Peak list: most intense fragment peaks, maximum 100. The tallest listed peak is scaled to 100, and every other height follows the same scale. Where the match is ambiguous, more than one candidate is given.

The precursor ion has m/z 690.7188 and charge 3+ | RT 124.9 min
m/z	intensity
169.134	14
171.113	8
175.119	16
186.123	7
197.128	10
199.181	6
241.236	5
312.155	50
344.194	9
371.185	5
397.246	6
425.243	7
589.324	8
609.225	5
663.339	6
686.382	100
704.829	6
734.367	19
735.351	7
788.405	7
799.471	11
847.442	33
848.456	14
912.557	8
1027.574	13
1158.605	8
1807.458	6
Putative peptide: MAK[+57.0215]QFALPVDIIPAETIR
Estimated confidence: 45%
Could also be: [+57.0215]-MAKQFALPVDIIPAETIR 25%
Positional isomers that this scan does not fully resolve.
Neutral mass: 2069.135 Da
Annotated peaks for the first candidate:
mz,ion
686.382,y_6
312.155,int. PVD
847.442,b_7
734.367,b_6
175.119,y_1
169.134,int. PV-28
1027.574,y_9
799.471,y_7
197.128,int. PV
1158.605,b_10
589.324,y_5
912.557,y_8
186.123,y_3-18^2
425.243,int. LPVD
663.339,b_5

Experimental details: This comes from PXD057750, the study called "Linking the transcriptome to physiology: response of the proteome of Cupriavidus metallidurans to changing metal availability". Material from Cupriavidus metallidurans CH34 was analysed. Experimental condition: medium: Tris-buffered mineral salt medium with sodium gluconate. The peptides come from proteins digested with trypsin. The measurements used Orbitrap Exploris 480 as the mass spectrometer and HCD for fragmentation.